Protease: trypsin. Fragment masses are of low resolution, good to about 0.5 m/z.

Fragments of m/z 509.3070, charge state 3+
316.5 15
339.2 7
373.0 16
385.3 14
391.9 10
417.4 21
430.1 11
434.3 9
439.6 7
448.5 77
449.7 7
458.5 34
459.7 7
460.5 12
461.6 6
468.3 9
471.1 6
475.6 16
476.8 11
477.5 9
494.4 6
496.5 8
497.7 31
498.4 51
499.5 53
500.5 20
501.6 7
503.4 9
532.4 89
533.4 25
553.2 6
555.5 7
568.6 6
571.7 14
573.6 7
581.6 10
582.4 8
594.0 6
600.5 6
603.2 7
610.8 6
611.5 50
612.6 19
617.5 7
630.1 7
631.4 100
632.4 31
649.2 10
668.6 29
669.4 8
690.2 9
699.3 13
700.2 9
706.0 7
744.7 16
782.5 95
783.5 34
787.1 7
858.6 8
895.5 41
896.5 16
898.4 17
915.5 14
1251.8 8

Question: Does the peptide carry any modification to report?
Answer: No, none.

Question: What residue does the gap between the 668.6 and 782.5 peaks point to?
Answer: With a residue mass of 114.0, asparagine (N) matches the gap of 113.9.

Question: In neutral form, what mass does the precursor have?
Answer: Mass (neutral) 1524.899 Da, computed as (m/z − 1.00728) × 3.

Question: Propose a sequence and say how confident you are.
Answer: RLDLIGNLVDAAKK (99%)

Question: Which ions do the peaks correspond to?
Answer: y6(2+) = 316.5, y7(2+) = 373.0, b3 = 385.3, b7(2+) = 391.9, y4 = 417.4, y8(2+) = 430.1, b8(2+) = 448.5, y9(2+) = 458.5, b9(2+) = 497.7, b4 = 498.4, precursor-H2O(3+) = 503.4, y5 = 532.4, y5 M+1 = 533.4, b10(2+) = 555.5, y11(2+) = 571.7, b5 = 611.5, b5 M+1 = 612.6, b12-H2O(2+) = 617.5, y6 = 631.4, y6 M+1 = 632.4, b6 = 668.6, b6 M+1 = 669.4, b7 = 782.5, b7 M+1 = 783.5, y8 = 858.6, b8 = 895.5, b8 M+1 = 896.5, y9 = 915.5, b12 = 1251.8

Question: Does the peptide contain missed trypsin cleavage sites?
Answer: 2 missed, following R1 and K13.

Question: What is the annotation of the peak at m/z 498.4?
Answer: The peak at m/z 498.4 is the ion b4, which here means the first 4 residues (RLDL), charge 1+.

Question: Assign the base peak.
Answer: The signal at m/z 631.4 corresponds to y6, namely the last 6 residues (VDAAKK), charge 1+.